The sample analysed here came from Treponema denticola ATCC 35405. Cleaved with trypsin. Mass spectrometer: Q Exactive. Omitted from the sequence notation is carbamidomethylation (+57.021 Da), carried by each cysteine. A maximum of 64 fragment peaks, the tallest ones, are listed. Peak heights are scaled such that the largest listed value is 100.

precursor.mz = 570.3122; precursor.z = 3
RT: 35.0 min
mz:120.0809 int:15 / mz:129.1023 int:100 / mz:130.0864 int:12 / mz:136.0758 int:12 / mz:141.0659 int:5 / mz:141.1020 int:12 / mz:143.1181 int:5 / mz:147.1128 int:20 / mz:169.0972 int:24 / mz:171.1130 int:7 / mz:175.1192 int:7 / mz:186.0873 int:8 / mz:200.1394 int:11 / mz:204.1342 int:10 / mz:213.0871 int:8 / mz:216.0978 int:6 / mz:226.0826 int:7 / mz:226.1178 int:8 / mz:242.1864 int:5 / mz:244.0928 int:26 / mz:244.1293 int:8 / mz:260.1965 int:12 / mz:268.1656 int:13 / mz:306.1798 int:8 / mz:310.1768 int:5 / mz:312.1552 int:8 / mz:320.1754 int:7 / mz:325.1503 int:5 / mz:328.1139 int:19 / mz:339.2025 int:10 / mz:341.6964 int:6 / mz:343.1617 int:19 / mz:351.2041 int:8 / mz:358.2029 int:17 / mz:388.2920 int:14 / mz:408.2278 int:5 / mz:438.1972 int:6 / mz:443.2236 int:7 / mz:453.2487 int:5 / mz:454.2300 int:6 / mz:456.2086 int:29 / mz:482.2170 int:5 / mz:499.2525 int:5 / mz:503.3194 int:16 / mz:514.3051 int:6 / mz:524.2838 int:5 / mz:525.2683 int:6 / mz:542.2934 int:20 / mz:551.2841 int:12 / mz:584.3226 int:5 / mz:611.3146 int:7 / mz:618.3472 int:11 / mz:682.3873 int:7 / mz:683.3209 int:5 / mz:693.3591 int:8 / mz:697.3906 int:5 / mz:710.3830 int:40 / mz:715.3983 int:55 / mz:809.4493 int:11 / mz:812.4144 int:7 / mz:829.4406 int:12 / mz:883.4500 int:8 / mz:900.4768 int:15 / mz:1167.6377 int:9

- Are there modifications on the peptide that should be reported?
  No.

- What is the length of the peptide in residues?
  16 amino acid residues.

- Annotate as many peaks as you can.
  129.10 [y1-H2O], 130.09 [y1-NH3], 141.10 [int(PA-CO)], 143.12 [int(AV-CO)], 147.11 [y1], 169.10 [int(PA)], 171.11 [int(AV)], 186.09 [int(AN)], 200.14 [b2], 213.09 [int(PD)], 216.10 [int(NE-CO)], 226.08 [int(NE-H2O)], 242.19 [y2-H2O], 244.09 [int(NE)], 244.13 [int(DK)], 260.20 [y2], 268.17 [int(VPA)], 320.18 [b6(2+)], 325.15 [int(NEV-H2O)], 328.11 [int(PDD)], 339.20 [int(PAVA)], 343.16 [int(NEV)], 358.20 [y6(2+)], 388.29 [y3], 443.22 [b4], 453.25 [int(PAVAN)], 456.21 [int(PDDK)], 503.32 [y4], 524.28 [b5-H2O], 525.27 [b5-NH3], 542.29 [b5], 584.32 [y11(2+)], 618.35 [y5], 682.39 [a7], 693.36 [b7-NH3], 697.39 [y6-H2O], 710.38 [b7], 715.40 [y6], 809.45 [b8], 812.41 [y7-NH3], 829.44 [y7], 883.45 [y8-NH3], 900.48 [y8], 1167.64 [y11]

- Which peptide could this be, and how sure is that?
  AKNEVPAVANPDDKLK [99%]

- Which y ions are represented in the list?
  y1, y2, y3, y4, y5, y6, y7, y8 and y11.